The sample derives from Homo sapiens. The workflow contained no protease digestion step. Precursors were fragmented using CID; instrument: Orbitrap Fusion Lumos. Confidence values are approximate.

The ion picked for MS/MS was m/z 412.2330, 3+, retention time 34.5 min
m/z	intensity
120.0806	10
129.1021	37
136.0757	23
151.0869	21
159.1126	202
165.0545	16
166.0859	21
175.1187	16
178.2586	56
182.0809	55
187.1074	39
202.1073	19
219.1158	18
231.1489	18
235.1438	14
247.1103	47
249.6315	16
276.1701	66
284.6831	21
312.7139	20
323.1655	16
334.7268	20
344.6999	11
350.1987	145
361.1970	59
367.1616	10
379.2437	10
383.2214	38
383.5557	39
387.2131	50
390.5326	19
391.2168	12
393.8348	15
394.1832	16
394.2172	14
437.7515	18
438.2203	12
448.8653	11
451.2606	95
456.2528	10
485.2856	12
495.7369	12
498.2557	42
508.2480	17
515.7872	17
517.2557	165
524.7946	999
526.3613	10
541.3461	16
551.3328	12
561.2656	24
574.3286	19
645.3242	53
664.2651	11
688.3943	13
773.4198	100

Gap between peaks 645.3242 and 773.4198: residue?
The gap equals 128.0956 and corresponds to lysine (K), which has a residue mass of 128.0950.

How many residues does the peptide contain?
Residues: 9.

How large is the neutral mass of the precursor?
1233.677 Da = 3 × (m/z − 1.00728).

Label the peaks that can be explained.
ion	m/z
imm F	120.0806
a2	159.1126
y1	175.1187
b2	187.1074
y3^2+	249.6315
internal-FK	276.1701
y4^2+	323.1655
y7^3+	350.1987
y2	361.1970
y8^3+	383.2214
y8^3+ 13C	383.5557
y5^2+	387.2131
b7^2+	437.7515
y6^2+	451.2606
y3	498.2557
y7^2+	524.7946
internal-FKKF	551.3328
y8^2+	574.3286
y4	645.3242
y5	773.4198

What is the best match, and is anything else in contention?
SVFKKFHWR, 99%